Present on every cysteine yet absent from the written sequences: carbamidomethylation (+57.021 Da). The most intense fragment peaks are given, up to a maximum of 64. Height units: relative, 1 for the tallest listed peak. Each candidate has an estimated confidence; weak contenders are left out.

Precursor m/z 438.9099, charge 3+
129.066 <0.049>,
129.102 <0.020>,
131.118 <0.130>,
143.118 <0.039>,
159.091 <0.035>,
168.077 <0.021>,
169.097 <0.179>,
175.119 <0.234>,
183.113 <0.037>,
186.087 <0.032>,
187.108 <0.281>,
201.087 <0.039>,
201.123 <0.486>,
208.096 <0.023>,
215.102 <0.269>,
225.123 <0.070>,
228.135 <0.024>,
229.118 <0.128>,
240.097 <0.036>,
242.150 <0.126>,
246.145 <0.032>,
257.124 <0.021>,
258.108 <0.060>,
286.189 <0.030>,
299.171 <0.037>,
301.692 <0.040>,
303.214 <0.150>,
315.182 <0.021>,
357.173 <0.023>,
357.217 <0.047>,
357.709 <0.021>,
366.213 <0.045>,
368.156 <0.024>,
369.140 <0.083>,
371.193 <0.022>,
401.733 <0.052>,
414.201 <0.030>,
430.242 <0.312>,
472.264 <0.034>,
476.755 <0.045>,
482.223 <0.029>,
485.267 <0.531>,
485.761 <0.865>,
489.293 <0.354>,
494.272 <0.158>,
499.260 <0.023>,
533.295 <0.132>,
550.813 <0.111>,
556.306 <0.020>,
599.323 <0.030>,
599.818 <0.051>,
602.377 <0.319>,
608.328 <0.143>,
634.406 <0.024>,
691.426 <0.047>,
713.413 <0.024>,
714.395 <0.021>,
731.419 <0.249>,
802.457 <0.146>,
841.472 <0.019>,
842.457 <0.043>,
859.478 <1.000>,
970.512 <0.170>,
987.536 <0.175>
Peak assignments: internal GA 129.066; imm(W) 159.091; y1 175.119; internal QG 186.087; a2 187.108; internal AE 201.087; internal DL-CO 201.123; b2 215.102; internal DL 229.118; internal GAE-H2O 240.097; internal LQ 242.150; internal QGA 257.124; internal GAE 258.108; y2-NH3 286.189; internal LQG 299.171; y4^2 301.692; y2 303.214; internal WK 315.182; y5^2 366.213; internal GAEL 371.193; y6^2 401.733; internal DLQG 414.201; y7^2 430.242; y3-NH3 472.264; y8-H2O^2 485.267; y8-NH3^2 485.761; y3 489.293; y8^2 494.272; y9^2 550.813; y10-H2O^2 599.323; y10-NH3^2 599.818; y4 602.377; y10^2 608.328; y5-H2O 713.413; y5-NH3 714.395; y5 731.419; y6 802.457; y7-H2O 841.472; y7-NH3 842.457; y7 859.478; y8-NH3 970.512; y8 987.536
Match: VDLQGAELWKR, 99%
Precursor mass error: -1.0 ppm
Bond coverage: 10 of 10
Measured neutral mass: 1313.708 Da
Residues whose order the peaks leave open: none

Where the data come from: Sample details: run type: standard. Frag. method: HCD. Material: synthetic peptides.